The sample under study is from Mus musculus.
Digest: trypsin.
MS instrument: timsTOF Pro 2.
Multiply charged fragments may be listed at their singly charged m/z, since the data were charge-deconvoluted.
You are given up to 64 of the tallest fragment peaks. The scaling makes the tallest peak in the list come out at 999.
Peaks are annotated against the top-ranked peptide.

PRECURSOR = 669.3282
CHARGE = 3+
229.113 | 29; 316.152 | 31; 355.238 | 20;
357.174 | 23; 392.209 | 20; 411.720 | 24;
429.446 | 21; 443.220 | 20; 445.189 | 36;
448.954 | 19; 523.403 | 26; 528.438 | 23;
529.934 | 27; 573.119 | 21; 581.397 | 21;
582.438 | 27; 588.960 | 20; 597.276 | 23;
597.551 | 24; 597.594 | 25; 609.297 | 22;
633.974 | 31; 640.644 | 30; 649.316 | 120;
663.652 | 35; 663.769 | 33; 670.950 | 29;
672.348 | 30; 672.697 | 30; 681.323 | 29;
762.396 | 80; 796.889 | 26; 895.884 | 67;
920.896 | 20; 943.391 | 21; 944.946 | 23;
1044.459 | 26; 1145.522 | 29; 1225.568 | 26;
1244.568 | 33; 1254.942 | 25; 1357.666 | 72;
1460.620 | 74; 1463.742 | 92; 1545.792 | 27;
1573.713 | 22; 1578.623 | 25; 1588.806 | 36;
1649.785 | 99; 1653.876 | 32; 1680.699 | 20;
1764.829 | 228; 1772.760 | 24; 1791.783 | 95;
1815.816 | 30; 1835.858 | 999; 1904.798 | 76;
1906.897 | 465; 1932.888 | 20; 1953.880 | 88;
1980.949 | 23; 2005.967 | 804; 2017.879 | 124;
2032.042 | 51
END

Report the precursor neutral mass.
2004.963 Da. Working: subtract the proton mass 1.00728 from the m/z, then multiply by 3.

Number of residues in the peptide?
Residue count: 19.

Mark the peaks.
392.21 = y4; 649.32 = y6; 762.40 = y7; 1463.74 = y13; 796.89 = y14 2+; 1649.79 = y15; 1764.83 = y16; 1835.86 = y17; 1906.90 = y18; 357.17 = b4; 1044.46 = b10; 1244.57 = b12; 1357.67 = b13; 316.15 = y6-H2O 2+; 944.95 = y18-H2O 2+; 663.65 = prec-NH3 3+; 2005.97 = prec

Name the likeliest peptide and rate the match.
VAADGESREESLIQESASK
Assignment confidence: 99%

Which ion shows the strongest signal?
Peak at m/z 1835.858, assigned y17: the last 17 residues (ADGESREESLIQESASK), charge 1+.

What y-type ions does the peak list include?
y4, y6, y7, y13, y14, y15, y16, y17 and y18.

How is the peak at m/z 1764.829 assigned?
The identity of the m/z 1764.829 peak is y16: the last 16 residues (DGESREESLIQESASK), charge 1+.